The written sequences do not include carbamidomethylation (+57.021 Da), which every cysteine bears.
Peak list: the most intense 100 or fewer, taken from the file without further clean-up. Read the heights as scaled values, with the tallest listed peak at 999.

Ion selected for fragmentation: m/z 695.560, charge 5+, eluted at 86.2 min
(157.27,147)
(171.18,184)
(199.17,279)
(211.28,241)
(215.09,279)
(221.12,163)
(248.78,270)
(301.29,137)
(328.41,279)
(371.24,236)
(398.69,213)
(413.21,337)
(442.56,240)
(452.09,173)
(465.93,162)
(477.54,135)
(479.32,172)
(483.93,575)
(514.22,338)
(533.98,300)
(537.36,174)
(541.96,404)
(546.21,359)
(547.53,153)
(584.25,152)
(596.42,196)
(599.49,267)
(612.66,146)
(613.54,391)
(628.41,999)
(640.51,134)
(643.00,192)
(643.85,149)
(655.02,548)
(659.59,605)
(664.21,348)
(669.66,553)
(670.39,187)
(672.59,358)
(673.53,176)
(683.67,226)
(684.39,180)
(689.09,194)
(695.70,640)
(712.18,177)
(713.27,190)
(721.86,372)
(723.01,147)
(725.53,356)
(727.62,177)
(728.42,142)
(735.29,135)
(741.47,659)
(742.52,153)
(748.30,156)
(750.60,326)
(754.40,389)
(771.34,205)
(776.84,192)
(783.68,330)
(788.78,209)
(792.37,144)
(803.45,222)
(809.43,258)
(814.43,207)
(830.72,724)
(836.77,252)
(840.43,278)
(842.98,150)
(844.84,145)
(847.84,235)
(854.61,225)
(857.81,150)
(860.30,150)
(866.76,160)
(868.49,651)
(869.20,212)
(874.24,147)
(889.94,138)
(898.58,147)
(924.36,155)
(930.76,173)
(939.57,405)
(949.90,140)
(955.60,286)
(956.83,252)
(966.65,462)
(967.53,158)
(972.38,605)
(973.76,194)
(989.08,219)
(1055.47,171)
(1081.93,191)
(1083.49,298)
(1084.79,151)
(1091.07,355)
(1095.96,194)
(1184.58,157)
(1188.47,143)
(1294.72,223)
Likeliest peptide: LPTTFVDYEIDPREYHLSTIQTILNTHTR
ID confidence: 0.99
Other candidates: none found
Modifications: none | Share of listed intensity explained: 20% | Cleavages seen: 11 of 28 | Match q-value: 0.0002
Annotation:
| m/z | ion |
|---|---|
| 628.41 | y5 |
| 741.47 | y6 |
| 972.38 | y24³⁺ |
| 939.57 | y23³⁺ |
| 1091.07 | y18²⁺ |
| 514.22 | y4 |
| 413.21 | y3 or b4 |
| 1083.49 | y9 |
| 955.60 | y8 |
| 211.28 | b2 |
| 854.61 | y7 |
| 1294.72 | b11 |
| 989.08 | b16²⁺ |
| 742.52 | y6 M+1 |

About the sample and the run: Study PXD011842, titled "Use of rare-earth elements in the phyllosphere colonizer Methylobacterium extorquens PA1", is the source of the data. The origin of the sample is Methylorubrum extorquens PA1. The sample: strain: PA1; material: bacterial cells. The peptides come from proteins digested with trypsin. Note that the data were acquired on Orbitrap Fusion with HCD fragmentation. Fragment masses are of low resolution, good to about 0.5 m/z.